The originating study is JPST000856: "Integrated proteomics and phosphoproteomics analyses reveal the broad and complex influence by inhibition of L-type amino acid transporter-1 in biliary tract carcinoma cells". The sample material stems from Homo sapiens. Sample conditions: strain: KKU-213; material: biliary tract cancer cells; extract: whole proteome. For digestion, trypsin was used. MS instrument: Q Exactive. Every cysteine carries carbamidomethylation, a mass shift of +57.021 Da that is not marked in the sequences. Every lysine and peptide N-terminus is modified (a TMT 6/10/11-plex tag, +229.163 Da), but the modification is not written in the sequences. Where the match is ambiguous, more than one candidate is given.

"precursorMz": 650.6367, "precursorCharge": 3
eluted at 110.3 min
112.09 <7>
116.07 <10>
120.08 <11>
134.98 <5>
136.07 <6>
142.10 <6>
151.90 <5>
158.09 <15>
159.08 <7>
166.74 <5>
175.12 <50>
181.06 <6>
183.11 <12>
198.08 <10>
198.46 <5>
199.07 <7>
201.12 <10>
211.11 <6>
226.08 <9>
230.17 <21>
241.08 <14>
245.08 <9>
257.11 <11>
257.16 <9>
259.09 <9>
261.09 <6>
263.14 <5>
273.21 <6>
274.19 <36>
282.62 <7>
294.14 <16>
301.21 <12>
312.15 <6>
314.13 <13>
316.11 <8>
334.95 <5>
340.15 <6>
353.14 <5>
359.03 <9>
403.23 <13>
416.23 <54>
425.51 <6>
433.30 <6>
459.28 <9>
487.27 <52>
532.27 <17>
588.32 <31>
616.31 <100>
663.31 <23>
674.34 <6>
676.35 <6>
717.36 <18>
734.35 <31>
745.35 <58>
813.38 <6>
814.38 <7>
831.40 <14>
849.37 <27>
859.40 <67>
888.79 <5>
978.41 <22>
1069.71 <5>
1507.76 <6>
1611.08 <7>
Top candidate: ADAEENLEDAMEEVR
Posterior probability: 99%
Other possibilities: nothing close
Modifications: only the fixed ones
Chemical formula: C76[13C]4H129N20[15N]O33S
Theoretical neutral mass: 1948.8887 Da
Precursor error: -0.2 ppm
Matched intensity: 74%
Backbone bonds with an ion: 14 of 14
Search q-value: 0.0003
Taxon: Homo sapiens
Precursor neutral mass: 1948.888 Da
Residues whose order the peaks leave open: none
Peak annotations: 112.09 is immonium R-NH3, 158.09 is y1-NH3, 175.12 is y1, 230.17 is intact tag, 241.08 is internal-EE-H2O, 245.08 is internal-ED, 257.16 is y2-NH3, 259.09 is internal-EE, 261.09 is internal-ME, 273.21 is a1, 274.19 is y2, 301.21 is b1, 316.11 is internal-DAE, 403.23 is y3, 416.23 is b2, 459.28 is a3, 487.27 is b3, 532.27 is y4, 588.32 is a4, 616.31 is b4, 663.31 is y5, 717.36 is a5, 734.35 is y6, 745.35 is b5, 831.40 is a6, 849.37 is y7, 859.40 is b6, 978.41 is y8